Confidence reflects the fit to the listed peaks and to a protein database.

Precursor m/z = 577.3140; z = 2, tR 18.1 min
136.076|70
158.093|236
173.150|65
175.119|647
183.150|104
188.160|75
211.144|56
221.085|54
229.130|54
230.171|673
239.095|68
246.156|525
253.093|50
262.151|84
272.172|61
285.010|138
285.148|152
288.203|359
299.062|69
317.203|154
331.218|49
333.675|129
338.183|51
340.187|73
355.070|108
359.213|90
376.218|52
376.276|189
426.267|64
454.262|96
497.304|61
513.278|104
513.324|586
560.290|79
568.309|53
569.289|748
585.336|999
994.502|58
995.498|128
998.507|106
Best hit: [+229.1629]-SHDPIEAR - 99%
Elemental formula: C46[13C]4H81N14[15N]O16
Monoisotopic mass: 1152.6090 Da
Error: +3.8 ppm
Share of listed intensity explained: 62%
Backbone bonds with an ion: 6 of 7
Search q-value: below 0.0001
Protein match: Ankyrin-2 (Ank2, Q8C8R3)
Taxon: Mus musculus
Measured neutral mass: 1152.613 Da
Order not shown by the fragments: I5-E6
Peak assignments: y1-NH3 at 158.09, y1 at 175.12, int. PI-CO at 183.15, int. PI at 211.14, y2-NH3 at 229.13, cleaved tag at 230.17, y2 at 246.16, int. HD at 253.09, b1 at 317.20, b4^2 at 333.68, int. PIE at 340.19, a2 at 426.27, b2 at 454.26, p-H2O^2 at 568.31, b3 at 569.29, y5 at 585.34

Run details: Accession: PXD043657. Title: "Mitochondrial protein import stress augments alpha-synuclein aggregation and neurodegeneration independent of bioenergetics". Sample species: Mus musculus. Experimental condition: material: spinal cord, Triton X-100 insoluble fraction; extract: 0.5% Triton X-100 insoluble fraction. Protease used: trypsin. The instrument in this experiment was Orbitrap Fusion Lumos.